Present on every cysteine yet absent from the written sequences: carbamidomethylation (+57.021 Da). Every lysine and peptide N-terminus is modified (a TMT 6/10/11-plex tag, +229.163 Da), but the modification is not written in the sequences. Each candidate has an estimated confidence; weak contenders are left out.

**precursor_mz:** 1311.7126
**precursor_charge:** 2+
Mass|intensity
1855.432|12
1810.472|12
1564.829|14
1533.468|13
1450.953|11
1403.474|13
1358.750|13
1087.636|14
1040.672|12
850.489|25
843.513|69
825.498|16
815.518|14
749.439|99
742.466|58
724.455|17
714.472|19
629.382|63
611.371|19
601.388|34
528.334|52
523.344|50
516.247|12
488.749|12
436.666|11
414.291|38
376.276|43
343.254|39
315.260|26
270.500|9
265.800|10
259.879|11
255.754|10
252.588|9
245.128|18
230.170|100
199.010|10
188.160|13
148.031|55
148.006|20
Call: IANTLTPFVGDANTQTPEFK
Confidence: 99%
Competing matches: none
Modified residues: only the fixed ones
Formula: C113[13C]8H190N26[15N]2O36
Precursor error: -0.0 ppm
Matched intensity: 77%
Bond coverage: 12 of 19
Cleavage: one end was not made by the enzyme
Residues whose order the peaks leave open: P7-F8, V9-D11, A12-Q15, P17-E18
Annotation:
* 230.170 = whole tag
* 245.128 = int PF
* 315.260 = a1
* 343.254 = b1
* 376.276 = y1
* 414.291 = b2
* 516.247 = int PFVGD
* 523.344 = y2
* 528.334 = b3
* 601.388 = a4
* 611.371 = b4-H2O
* 629.382 = b4
* 714.472 = a5
* 724.455 = b5-H2O
* 742.466 = b5
* 749.439 = y4
* 815.518 = a6
* 825.498 = b6-H2O
* 843.513 = b6
* 850.489 = y5
* 1087.636 = b8
* 1358.750 = b11

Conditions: Enzyme used for proteolysis: trypsin. Instrument = Orbitrap Fusion Lumos.